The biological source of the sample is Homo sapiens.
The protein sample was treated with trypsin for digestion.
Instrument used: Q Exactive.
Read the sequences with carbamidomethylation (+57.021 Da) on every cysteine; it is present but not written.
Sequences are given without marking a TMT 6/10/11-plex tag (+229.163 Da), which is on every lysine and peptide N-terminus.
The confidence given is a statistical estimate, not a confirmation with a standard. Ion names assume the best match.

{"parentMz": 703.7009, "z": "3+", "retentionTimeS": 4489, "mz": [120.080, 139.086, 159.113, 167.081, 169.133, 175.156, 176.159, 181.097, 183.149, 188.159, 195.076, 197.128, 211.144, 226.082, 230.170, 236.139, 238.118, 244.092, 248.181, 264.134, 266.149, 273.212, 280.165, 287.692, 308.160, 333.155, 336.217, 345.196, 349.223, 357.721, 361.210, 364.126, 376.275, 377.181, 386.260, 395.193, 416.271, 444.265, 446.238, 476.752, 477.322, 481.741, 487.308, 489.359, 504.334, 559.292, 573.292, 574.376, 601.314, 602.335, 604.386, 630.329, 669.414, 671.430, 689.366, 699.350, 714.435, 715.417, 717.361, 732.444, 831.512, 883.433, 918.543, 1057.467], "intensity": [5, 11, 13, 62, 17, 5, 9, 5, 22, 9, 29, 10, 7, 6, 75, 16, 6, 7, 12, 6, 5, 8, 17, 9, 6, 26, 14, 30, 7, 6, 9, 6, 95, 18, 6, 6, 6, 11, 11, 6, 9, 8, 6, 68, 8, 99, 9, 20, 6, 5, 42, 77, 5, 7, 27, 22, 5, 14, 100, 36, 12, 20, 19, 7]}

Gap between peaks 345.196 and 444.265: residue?
The gap amounts to 99.069; the matching residue is valine (V) at residue mass 99.068.

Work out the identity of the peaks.
  183.149 internal PL-CO
  211.144 internal PL
  230.170 tag ion
  244.092 internal QD
  345.196 b1
  357.721 y4-H2O²⁺
  376.275 y1
  416.271 a2
  444.265 b2
  489.359 y2
  559.292 b3
  602.335 a4
  604.386 y3
  630.329 b4
  689.366 a5
  699.350 b5-H2O
  714.435 y4-H2O
  715.417 y4-NH3
  717.361 b5
  732.444 y4
  831.512 y5
  883.433 b7-H3PO4
  918.543 y6

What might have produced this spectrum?
DVDASPS[Phospho]PLSVQDLK
Match probability: 0.98

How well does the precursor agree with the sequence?
That is an error of 0.0 ppm, since the calculated m/z is 703.7009.

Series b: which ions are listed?
b1, b2, b3, b4 and b5.

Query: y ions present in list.
y1, y2, y3, y4, y5 and y6.

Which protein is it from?
SURP and G-patch domain-containing protein 1 (SUGP1, Q8IWZ8), residues 405 to 419.